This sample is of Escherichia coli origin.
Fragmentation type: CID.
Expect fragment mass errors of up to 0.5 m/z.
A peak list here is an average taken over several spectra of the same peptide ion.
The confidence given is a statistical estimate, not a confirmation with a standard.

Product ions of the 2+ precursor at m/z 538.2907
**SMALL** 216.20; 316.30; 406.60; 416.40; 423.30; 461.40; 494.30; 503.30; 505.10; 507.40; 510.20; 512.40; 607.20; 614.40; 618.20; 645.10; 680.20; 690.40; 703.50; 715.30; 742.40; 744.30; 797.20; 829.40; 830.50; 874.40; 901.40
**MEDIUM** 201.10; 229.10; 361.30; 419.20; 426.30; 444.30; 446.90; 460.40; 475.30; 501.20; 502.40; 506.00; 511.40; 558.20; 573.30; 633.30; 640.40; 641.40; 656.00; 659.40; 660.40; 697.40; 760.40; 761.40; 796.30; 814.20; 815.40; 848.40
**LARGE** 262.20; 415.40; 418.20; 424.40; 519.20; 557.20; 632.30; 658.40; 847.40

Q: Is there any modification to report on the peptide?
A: No modification to report.

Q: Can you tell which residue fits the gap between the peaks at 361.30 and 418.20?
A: The residue mass of glycine (G) is 57.02, which matches the gap of 56.90.

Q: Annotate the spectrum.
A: y2 +SR at 262.20, y3 +V at 361.30, y4 +G at 418.20, y5 +T at 519.20, y6 +L at 632.30, y7 +Q at 760.40, y8 +S at 847.40, y8^2+ at 424.40, b2 +DL at 229.10, b4 +SQ at 444.30, b5 +L at 557.20, b6 +T at 658.40, b7 +G at 715.30, b9 +VS at 901.40, y5-H2O at 501.20, y7-H2O at 742.40, y8-H2O at 829.40, b7-H2O at 697.40, b8-H2O at 796.30, a2 at 201.10, y4 M+1 at 419.20, b5 M+1 at 558.20, y6 M+1 at 633.30, b6 M+1 at 659.40, y7 M+1 at 761.40, b8-H2O M+1 at 797.20, y8 M+1 at 848.40

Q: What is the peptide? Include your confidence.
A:
#1 DLSQLTGVSR	almost certain